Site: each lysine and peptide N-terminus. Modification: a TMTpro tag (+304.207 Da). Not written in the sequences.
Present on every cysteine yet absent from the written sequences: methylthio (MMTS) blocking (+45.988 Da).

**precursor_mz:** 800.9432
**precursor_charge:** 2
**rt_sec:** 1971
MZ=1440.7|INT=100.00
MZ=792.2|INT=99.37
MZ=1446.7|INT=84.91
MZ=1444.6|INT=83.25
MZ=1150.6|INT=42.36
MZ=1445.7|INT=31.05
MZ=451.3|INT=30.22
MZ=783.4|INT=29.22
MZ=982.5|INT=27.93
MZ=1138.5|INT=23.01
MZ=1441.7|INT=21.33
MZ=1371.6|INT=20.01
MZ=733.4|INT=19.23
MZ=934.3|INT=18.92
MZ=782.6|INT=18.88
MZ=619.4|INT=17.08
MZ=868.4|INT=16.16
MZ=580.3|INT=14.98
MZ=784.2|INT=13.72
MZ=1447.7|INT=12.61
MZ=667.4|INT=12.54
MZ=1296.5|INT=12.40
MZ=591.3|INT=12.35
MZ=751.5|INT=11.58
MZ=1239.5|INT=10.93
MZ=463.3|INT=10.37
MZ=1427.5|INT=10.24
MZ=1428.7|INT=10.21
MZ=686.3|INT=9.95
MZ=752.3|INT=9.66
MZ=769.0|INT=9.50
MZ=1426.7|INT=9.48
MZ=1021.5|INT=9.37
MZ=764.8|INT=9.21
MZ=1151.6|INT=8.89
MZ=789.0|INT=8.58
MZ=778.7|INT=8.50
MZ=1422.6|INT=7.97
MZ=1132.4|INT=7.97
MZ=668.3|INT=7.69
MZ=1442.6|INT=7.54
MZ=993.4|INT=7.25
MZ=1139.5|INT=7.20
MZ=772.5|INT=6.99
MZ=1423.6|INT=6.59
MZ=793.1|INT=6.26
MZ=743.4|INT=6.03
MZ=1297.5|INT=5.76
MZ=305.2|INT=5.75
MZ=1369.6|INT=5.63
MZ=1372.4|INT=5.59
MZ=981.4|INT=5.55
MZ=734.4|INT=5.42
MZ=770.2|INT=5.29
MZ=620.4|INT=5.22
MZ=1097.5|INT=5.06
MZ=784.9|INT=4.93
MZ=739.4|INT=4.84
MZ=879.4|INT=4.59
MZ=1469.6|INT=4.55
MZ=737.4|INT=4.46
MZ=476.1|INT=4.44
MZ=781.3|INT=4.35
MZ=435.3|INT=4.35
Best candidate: GTGVNSNSEK
Match probability: 99%
Modified residues: only the fixed ones
Formula: C54[13C]14H115N15[15N]4O24
Monoisotopic mass: 1599.8713 Da
Matched intensity: 39%
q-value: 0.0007
Protein match: Biorientation of chromosomes in cell division protein 1-like 1 (BOD1L1, Q8NFC6)
Location: 1186-1195
Measured neutral mass: 1599.872 Da
Matched peaks: 435.3 a2; 451.3 y1; 463.3 b2; 580.3 y2; 591.3 a4; 619.4 b4; 667.4 y3; 733.4 b5; 734.4 b5 iso1; 781.3 y4; 792.2 precursor-H2O^2; 868.4 y5; 934.3 b7; 982.5 y6; 993.4 a8; 1021.5 b8; 1132.4 b9-H2O; 1138.5 y8; 1139.5 y8 iso1; 1150.6 b9; 1151.6 b9 iso1; 1239.5 y9

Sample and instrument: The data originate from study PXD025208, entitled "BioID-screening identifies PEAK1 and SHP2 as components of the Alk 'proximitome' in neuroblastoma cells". The sample was taken from Homo sapiens. Digest: trypsin. Spectra from Orbitrap Fusion Lumos, fragmentation method CID. The fragment scans are low resolution (about ±0.5 m/z).